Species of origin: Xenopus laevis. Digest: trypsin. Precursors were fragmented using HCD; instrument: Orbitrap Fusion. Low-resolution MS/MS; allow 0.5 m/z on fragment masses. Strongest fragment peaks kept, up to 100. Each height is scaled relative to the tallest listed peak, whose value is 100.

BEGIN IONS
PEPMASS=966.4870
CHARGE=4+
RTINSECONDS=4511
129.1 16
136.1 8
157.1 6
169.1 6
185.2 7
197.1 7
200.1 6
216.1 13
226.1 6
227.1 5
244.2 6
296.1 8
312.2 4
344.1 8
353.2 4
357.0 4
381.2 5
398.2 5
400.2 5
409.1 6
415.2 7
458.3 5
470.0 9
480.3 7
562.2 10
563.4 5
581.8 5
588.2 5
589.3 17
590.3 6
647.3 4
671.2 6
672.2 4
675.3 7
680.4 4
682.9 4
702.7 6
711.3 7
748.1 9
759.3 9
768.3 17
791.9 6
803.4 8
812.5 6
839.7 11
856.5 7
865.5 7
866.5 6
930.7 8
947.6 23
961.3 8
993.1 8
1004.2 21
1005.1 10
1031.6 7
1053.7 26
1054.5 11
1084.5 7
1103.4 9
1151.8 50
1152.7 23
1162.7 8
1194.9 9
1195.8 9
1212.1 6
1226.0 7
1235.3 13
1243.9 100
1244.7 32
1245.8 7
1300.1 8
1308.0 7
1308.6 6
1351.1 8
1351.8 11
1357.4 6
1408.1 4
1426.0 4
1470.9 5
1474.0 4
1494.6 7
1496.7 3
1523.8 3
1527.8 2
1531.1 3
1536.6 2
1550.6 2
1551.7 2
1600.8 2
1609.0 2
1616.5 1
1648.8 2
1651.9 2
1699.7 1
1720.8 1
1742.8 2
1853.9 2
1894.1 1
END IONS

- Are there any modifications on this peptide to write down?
  None to report.

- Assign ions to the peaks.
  {"y24++": 1243.9, "y22++": 1151.8, "y20++": 1053.7, "y18++": 947.6, "y19++": 1004.2, "y22+++": 768.3, "y1-H2O+": 129.1, "b2+": 216.1, "b5+": 562.2, "y21++": 1103.4, "y13++": 748.1, "y23++": 1194.9, "y8++": 470.0, "b7+": 803.4, "b3+": 344.1, "b10+": 1162.7, "b6+": 675.3, "b9+": 1031.6, "b4+": 415.2, "y6+": 711.3, "y13+": 1494.6, "y25++": 1308.0, "y2-H2O+": 200.1, "b4-NH3+": 398.2, "b5+ isotope": 563.4, "a6+": 647.3, "y28++": 1474.0, "y18+": 1894.1}

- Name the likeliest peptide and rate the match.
  1. SQQAFLQNNMSQPSPVVLSGAALHNFSAVQHQDLAK - confident

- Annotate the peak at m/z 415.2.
  mz=415.2; ion=b4+; description=the first 4 residues (SQQA), charge 1+